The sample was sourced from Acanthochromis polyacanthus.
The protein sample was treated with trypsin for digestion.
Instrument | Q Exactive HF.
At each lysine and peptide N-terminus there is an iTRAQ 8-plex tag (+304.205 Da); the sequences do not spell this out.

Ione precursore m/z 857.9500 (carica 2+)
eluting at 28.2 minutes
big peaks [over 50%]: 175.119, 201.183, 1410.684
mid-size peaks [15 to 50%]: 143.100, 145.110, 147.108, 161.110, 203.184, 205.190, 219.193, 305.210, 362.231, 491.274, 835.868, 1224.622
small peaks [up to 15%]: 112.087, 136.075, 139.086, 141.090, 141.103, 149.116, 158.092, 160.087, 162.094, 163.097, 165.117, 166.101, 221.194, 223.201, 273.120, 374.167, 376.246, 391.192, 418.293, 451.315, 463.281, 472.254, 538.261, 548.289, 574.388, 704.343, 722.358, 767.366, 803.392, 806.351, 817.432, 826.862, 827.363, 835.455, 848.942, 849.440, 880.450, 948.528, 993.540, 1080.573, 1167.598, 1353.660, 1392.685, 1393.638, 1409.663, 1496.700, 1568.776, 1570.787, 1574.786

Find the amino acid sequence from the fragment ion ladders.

Precursor neutral mass is 1713.885 Da (m/z 857.9500, charge state 2+).

y fragments, read from the C-terminus, starting with one water and one proton (19.018):
y1 175.119: +156.101 = R
y3 391.192: +216.073 = perhaps D + T, or E + S (order unknown)
y4 538.261: +147.069 = F
y6 767.366: +229.105 = perhaps Q + T (order unknown)
y7 880.450: +113.084 = L/I
y8 993.540: +113.090 = L/I
y9 1080.573: +87.033 = S
y10 1167.598: +87.025 = S
y11 1224.622: +57.024 = G
y12 1353.660: +129.038 = E
Gap from the last y ion to MH+: 361.23 = G with the terminal +304.21

Stepping through the b ions from the N-terminus, beginning from a proton (1.007):
b1 362.231: +361.224 = G with the terminal +304.21
b2 491.274: +129.043 = E
b? 722.358: +231.084 = perhaps C + Q (order unknown)
b? 835.455: +113.097 = L/I
b? 948.528: +113.073 = L/I

From these steps alone: GEGSSLL[gap 229.105]F[gap 216.073]R. Each L may be isoleucine.

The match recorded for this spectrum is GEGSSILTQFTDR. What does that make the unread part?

229.105 = TQ (calculated 229.106)
216.073 = TD (calculated 216.075)
The peptide's calculated mass is 1713.884 Da.

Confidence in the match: 99%
Identified fragments:
ion	m/z
y1	175.119
b1	362.231
b2	491.274
y11	1224.622
tag ion	305.210
b6	835.455
b5	722.358
b7	948.528
a2	463.281
y6	767.366
y7	880.450
precursor-17(2+)	849.440
y1-17	158.092
y12	1353.660
imm R-17	112.087
precursor-18(2+)	848.942
b5-18	704.343
y4	538.261
y9	1080.573
b6-18	817.432
y3-17	374.167
y2-17	273.120
y8	993.540
y10	1167.598
y3	391.192